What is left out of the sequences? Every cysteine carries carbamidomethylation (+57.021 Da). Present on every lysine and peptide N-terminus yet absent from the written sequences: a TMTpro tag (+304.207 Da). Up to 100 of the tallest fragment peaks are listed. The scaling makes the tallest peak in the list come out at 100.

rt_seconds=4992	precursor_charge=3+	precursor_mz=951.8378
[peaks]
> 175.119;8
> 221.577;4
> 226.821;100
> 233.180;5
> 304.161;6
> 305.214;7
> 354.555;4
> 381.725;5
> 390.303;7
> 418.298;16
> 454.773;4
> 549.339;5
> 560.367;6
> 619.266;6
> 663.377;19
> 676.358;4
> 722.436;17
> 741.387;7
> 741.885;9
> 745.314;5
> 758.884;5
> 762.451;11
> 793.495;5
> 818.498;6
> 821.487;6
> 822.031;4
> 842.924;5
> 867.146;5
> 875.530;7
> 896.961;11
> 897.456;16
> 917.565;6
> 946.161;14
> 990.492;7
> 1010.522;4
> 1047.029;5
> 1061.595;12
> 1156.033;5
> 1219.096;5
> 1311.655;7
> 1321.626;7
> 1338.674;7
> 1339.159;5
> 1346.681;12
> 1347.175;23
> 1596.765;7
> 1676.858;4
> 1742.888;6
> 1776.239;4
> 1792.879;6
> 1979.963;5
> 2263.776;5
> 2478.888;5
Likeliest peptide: IMNVLGEPVDMKGEIGEEER 99%
Elemental formula: C110[13C]14H207N27[15N]4O40S2
Theoretical neutral mass: 2852.4909 Da
Precursor mass error: +0.2 ppm
Matched intensity: 36%
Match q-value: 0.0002
Measured neutral mass: 2852.492 Da
Order taken from the database: G6-E7, P8-V9, M11-I15, G16-E18
Peaks accounted for:
y1	175.119
y2	304.161
whole tag	305.214
a1	390.303
b1	418.298
b2	549.339
y5	619.266
b3	663.377
y10++	741.387
y10++ iso1	741.885
b4	762.451
b5	875.530
y13++	896.961
y13++ iso1	897.456
p-NH3+++	946.161
b7	1061.595
y11	1596.765
y13	1792.879

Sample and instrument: Digestion: trypsin. Instrument of acquisition: Orbitrap Fusion Lumos.